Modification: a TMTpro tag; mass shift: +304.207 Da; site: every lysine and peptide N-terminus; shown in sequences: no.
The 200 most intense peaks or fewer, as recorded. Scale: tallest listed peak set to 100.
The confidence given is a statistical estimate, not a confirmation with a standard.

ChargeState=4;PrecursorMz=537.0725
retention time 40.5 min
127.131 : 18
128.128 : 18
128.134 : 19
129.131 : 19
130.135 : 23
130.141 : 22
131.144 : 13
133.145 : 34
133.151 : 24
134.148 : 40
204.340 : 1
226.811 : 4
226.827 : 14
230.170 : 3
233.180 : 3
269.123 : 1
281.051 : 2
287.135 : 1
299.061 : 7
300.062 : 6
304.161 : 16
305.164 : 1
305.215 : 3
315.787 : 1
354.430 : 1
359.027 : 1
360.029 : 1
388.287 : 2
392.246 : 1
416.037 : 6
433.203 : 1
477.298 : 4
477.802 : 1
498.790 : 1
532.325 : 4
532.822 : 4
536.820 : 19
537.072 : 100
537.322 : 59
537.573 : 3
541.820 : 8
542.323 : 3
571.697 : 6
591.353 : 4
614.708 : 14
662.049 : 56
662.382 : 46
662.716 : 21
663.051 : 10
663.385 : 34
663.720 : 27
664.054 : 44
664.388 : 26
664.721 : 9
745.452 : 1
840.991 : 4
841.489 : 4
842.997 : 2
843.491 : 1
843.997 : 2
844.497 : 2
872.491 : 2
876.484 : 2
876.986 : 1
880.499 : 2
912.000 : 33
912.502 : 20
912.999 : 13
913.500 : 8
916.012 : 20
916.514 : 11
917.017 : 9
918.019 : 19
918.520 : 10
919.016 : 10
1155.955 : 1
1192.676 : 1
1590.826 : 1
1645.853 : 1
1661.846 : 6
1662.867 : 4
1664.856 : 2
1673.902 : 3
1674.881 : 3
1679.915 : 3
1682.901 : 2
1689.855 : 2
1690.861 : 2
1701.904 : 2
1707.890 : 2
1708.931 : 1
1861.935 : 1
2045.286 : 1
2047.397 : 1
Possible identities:
1. SEKEVVKEER 0.99
Chemical formula: C75[13C]21H164N18[15N]6O29
Calculated mass: 2144.2623 Da
Precursor error: -0.6 ppm
Explained intensity: 45%
Bonds covered: 6 of 9
Source protein: Protease (Bd1077, Q6MNZ5)
Residues: 168-177
Residues whose order the peaks leave open: E2-K3, V6-K7, E9-R10
Fragment matches:
127.131: reporter ion
128.128: reporter ion
128.134: reporter ion
129.131: reporter ion
130.135: reporter ion
130.141: reporter ion
131.144: reporter ion
133.145: reporter ion
133.151: reporter ion
134.148: reporter ion
287.135: y2-NH3
304.161: y2
305.164: y2 13C
305.215: intact tag
392.246: b1
433.203: y3
477.298: b3(2+)
477.802: b3(2+) 13C
532.325: y6(2+)
532.822: y6(2+) 13C
537.072: prec(4+)
537.322: prec(4+) 13C
537.573: prec(4+) 13C2
541.820: b4(2+)
542.323: b4(2+) 13C
571.697: b7(3+)
591.353: b5(2+)
614.708: b8(3+)
1192.676: y7

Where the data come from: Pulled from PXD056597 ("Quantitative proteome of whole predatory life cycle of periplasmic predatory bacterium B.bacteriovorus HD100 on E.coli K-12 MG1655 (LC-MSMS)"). Organism(s): Bdellovibrio bacteriovorus HD100. The sample: strain: HD100 and K-12 MG1655; material: cell pellet; genotype: wild type; medium: Ca/HEPES buffer. The protease used was trypsin. Acquisition was done on Orbitrap Fusion Lumos.